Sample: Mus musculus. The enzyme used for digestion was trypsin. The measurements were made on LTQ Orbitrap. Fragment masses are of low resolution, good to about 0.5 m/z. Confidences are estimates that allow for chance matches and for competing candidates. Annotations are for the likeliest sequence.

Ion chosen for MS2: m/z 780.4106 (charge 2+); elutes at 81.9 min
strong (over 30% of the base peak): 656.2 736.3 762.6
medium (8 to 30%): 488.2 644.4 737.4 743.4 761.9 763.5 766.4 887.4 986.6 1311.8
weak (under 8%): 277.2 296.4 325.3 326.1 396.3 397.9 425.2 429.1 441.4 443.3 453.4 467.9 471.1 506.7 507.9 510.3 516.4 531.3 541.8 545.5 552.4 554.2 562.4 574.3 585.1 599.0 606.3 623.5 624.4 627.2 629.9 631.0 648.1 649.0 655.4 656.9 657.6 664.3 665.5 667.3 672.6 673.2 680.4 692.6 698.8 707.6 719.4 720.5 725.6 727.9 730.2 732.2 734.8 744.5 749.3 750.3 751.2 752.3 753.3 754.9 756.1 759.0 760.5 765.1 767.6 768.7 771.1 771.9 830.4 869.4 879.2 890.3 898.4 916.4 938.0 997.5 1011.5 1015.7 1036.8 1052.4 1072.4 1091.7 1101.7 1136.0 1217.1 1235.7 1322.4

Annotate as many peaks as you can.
{"y3 +SGR[Label:13C(6)]": 325.3, "y4 +Y": 488.2, "y5 +G": 545.5, "y6 +V": 644.4, "y7 +V": 743.4, "y8 +S": 830.4, "y9 +G": 887.4, "y10 +V": 986.6, "y13 +PLD": 1311.8, "y13(2+)": 656.2, "b5": 574.3, "b6 +V": 673.2, "b9 +GSV": 916.4, "b10 +V": 1015.7, "b11 +G": 1072.4, "b6-H2O": 655.4, "b9-H2O": 898.4, "y7 M+1": 744.5}

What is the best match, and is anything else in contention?
TFPLDVGSVVGYSGR[Label:13C(6)] (0.99)

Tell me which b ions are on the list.
b5, b6, b9, b10 and b11.

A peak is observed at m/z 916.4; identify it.
m/z 916.4 is due to b9, that is, the first 9 residues (TFPLDVGSV), charge 1+.

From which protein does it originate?
Prolyl endopeptidase (Prep, Q9QUR6), residues 374 to 388.